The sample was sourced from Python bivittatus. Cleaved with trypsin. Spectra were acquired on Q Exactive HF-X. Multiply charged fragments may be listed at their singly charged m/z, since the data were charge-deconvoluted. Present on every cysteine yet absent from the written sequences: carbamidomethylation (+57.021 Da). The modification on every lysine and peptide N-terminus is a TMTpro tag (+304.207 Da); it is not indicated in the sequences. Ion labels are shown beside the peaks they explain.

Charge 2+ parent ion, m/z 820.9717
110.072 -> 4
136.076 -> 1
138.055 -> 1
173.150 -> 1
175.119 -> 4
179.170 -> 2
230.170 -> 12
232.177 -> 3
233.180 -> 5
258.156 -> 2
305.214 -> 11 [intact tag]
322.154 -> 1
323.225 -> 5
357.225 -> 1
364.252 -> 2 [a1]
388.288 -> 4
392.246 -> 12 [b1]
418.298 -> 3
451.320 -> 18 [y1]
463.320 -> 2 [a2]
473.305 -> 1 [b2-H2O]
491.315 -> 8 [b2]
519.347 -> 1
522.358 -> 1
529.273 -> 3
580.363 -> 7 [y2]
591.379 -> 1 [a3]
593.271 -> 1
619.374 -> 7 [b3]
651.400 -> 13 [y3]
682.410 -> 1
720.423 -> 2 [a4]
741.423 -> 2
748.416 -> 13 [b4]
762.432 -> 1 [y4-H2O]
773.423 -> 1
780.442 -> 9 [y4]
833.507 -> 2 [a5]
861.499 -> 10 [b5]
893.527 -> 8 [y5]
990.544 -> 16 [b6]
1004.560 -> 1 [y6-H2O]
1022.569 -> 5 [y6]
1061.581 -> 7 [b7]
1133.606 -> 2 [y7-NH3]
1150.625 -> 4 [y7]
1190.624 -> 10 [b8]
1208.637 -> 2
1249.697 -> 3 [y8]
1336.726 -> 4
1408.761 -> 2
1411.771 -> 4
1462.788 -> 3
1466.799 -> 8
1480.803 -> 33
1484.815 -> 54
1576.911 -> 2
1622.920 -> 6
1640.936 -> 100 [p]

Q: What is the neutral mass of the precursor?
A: 1639.929 Da, the result of (m/z minus 1.00728) times 2.

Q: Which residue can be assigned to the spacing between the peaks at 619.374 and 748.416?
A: gap=129.042; residue=glutamate (E); residue mass=129.043

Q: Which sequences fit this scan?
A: SVQELEAEK [firm, 99%]

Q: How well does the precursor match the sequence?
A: With a calculated m/z of 820.9712, the error comes to +0.6 ppm.

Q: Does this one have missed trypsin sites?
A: No site was missed.

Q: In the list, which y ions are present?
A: y1, y2, y3, y4, y5, y6, y7 and y8.